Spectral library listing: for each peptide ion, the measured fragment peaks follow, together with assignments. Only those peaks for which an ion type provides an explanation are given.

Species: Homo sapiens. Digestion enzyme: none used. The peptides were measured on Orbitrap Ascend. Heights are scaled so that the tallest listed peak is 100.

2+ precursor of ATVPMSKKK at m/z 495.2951
129.102	16.3 [y1-H2O]
130.087	6.5 [y1-NH3]
145.098	4.8 [a2]
147.113	6.5 [y1]
155.082	3.3 [b2-H2O]
173.093	2.7 [b2]
216.135	4.0 [SK internal]
254.150	11.1 [b3-H2O]
257.197	2.6 [y2-H2O]
275.208	6.6 [y2]
444.230	3.7 [PMSK internal]
486.292	4.0 [p-H2O^2]
486.783	10.1 [p-NH3^2]
490.337	3.5 [y4]
572.324	4.4 [PMSKK internal]
621.380	4.3 [y5]
700.414	18.8 [y6-H2O]
715.389	5.3 [b7]
718.429	100.0 [y6]
817.499	14.1 [y7]
843.483	12.3 [b8]
P(correct): 0.99